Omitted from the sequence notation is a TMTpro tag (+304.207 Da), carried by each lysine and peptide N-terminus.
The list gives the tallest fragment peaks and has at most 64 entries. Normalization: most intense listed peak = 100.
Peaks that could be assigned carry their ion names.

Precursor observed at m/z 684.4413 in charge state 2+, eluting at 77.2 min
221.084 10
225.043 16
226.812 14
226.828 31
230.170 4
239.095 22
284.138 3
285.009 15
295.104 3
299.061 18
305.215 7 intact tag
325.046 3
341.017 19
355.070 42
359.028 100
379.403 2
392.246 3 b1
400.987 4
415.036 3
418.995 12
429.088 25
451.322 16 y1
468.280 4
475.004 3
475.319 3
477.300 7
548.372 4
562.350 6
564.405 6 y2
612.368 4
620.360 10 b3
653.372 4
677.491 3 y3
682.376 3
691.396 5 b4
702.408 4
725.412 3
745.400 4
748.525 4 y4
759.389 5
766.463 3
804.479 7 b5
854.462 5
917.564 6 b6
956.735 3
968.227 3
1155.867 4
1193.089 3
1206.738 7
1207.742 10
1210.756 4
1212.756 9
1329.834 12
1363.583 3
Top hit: SLDALLK
P(correct): 40%
Competing matches: SIDAIIK 40%
I/L variants: identical fragment masses.

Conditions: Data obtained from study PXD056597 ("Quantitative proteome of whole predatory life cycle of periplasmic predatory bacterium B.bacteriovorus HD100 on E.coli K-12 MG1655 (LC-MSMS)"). Sample from Bdellovibrio bacteriovorus HD100. Sample conditions: strain: HD100 and K-12 MG1655; material: cell pellet; genotype: wild type; medium: Ca/HEPES buffer. The proteins underwent trypsin digestion. The instrument used was Orbitrap Fusion Lumos.